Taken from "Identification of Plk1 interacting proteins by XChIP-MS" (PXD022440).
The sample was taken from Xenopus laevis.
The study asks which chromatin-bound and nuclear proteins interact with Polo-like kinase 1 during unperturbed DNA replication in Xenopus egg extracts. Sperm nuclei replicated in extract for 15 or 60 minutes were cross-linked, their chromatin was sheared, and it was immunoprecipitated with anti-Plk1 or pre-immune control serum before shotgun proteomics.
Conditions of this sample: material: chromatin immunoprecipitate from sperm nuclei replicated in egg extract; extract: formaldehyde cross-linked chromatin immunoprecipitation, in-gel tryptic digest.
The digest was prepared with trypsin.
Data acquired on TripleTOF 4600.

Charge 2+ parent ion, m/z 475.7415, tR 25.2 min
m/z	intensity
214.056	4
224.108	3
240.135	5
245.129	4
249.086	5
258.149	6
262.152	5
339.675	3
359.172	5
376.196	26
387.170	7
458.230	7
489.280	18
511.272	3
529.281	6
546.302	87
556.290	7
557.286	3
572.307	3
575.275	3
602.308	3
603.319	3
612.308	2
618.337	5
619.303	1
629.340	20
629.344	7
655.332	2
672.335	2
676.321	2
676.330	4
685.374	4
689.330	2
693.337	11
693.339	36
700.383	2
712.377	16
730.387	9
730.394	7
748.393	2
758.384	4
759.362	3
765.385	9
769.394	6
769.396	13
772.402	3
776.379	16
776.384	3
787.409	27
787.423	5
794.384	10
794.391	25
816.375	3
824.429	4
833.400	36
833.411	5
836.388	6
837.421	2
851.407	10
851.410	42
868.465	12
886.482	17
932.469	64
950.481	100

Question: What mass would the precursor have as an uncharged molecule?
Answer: 949.468 Da, the result of (m/z minus 1.00728) times 2.

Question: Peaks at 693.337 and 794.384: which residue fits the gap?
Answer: The spacing of 101.047 matches threonine (T), whose residue mass is 101.048.

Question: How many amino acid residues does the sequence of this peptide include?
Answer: The peptide has 9 residues.

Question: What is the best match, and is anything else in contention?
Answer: VGTM(+15.99)GINSR
Reliability: 0.99

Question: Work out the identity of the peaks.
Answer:
m/z 240.14: b(3)-H2O
m/z 245.13: y(2)-NH3
m/z 258.15: b(3)
m/z 262.15: y(2)
m/z 359.17: y(3)-NH3
m/z 376.20: y(3)
m/z 387.17: b(4)-H2O
m/z 489.28: y(4)
m/z 546.30: y(5)
m/z 629.34: y(6)-CH4SO
m/z 689.33: b(7)
m/z 693.34: y(6)
m/z 730.39: y(7)-CH4SO
m/z 776.38: y(7)-H2O
m/z 787.41: y(8)-CH4SO
m/z 794.38: y(7)
m/z 833.40: y(8)-H2O
m/z 851.41: y(8)
m/z 950.48: parent

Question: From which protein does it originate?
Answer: Vitellogenin-A1 (LOC108714181, A0A1L8GLM1), residues 856 to 864.

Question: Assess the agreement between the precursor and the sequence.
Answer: Theory gives m/z 475.7398; the error is then +3.5 ppm.

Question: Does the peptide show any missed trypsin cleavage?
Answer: Zero.

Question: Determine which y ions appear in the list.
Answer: y2, y3, y4, y5, y6, y7 and y8.